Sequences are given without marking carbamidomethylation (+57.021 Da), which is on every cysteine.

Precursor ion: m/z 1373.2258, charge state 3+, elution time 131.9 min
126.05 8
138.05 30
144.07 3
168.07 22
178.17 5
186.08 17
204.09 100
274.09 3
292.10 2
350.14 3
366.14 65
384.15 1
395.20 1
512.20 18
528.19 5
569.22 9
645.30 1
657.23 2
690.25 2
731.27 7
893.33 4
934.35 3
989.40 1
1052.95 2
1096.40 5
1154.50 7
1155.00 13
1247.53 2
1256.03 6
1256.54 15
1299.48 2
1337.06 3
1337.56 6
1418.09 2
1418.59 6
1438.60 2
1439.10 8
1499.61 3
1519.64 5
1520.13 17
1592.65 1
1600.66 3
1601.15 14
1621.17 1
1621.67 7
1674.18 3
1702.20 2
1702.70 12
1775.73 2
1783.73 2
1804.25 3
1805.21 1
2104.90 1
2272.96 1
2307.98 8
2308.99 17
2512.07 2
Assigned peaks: nothing assigned
Proposed peptide: unidentified

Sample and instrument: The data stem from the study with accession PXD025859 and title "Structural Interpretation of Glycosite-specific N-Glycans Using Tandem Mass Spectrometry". Recorded for this sample: organism: Mus musculus; material: brain; treatment: untreated; extract: C18 desalting, MAX then HILIC glycopeptide enrichment. Cleaved with trypsin. Recorded with HCD fragmentation (instrument: Orbitrap Fusion Lumos).